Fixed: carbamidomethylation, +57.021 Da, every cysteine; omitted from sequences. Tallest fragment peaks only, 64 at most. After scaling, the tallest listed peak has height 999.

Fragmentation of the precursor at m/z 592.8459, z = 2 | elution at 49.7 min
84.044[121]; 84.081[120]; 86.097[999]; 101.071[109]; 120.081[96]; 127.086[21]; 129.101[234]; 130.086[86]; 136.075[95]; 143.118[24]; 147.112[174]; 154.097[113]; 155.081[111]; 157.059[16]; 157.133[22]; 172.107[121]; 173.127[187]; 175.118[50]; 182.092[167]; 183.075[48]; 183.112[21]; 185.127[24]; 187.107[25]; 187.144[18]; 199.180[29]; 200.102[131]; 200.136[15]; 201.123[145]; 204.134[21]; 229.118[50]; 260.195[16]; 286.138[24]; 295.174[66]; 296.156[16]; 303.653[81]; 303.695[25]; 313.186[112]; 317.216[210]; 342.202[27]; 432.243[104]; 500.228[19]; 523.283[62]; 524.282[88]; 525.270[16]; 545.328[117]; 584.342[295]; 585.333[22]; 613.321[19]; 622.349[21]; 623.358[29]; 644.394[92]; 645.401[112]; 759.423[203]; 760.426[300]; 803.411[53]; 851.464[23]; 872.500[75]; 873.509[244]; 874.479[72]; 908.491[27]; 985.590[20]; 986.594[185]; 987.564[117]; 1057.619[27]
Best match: QALLDVIDGLK (confidence 0.99)
Modified residues: none | Elemental formula: C53H93N13O17 | Calculated mass: 1183.6812 Da | Cleavages seen: 9 of 10 | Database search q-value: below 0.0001 | Observed mass: 1183.677 Da | Residues the ladder does not order: Q1-A2
Matched peaks:
84.044[121] <imm Q-NH3>; 84.081[120] <imm K-NH3>; 86.097[999] <imm L/I>; 101.071[109] <a1>; 120.081[96] <none>; 127.086[21] <none>; 129.101[234] <y1-H2O>; 130.086[86] <y1-NH3>; 136.075[95] <none>; 143.118[24] <none>; 147.112[174] <y1>; 154.097[113] <none>; 155.081[111] <none>; 157.059[16] <none>; 157.133[22] <internal-AL-CO>; 172.107[121] <a2>; 173.127[187] <none>; 175.118[50] <none>; 182.092[167] <b2-H2O>; 183.075[48] <b2-NH3>; 183.112[21] <none>; 185.127[24] <internal-AL>; 187.107[25] <none>; 187.144[18] <none>; 199.180[29] <none>; 200.102[131] <b2>; 200.136[15] <none>; 201.123[145] <internal-LD-CO>; 204.134[21] <none>; 229.118[50] <internal-LD>; 260.195[16] <y2>; 286.138[24] <internal-IDG>; 295.174[66] <b3-H2O>; 296.156[16] <b3-NH3>; 303.653[81] <none>; 303.695[25] <none>; 313.186[112] <b3>; 317.216[210] <y3>; 342.202[27] <internal-LLD>; 432.243[104] <y4>; 500.228[19] <none>; 523.283[62] <b5-H2O>; 524.282[88] <none>; 525.270[16] <none>; 545.328[117] <y5>; 584.342[295] <none>; 585.333[22] <none>; 613.321[19] <none>; 622.349[21] <b6-H2O>; 623.358[29] <none>; 644.394[92] <y6>; 645.401[112] <none>; 759.423[203] <y7>; 760.426[300] <none>; 803.411[53] <none>; 851.464[23] <none>; 872.500[75] <y8>; 873.509[244] <none>; 874.479[72] <none>; 908.491[27] <none>; 985.590[20] <y9>; 986.594[185] <none>; 987.564[117] <none>; 1057.619[27] <none>

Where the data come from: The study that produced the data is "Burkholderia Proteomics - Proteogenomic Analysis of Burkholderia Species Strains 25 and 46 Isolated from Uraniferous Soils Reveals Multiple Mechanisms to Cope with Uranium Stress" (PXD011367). Sample: Burkholderia sp. H5.7(2011). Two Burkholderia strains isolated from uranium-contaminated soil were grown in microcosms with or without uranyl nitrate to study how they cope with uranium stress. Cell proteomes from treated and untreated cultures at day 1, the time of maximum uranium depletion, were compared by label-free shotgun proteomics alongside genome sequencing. Sample details: strain: SRS-46; genome: SAMN08567954; material: cells; treatment: uranyl nitrate; dose: 1000 µM uranium; time: 1 day; medium: 4 M medium with 0.04% yeast extract. Protein cleavage by trypsin. Note that the instrument was Q Exactive.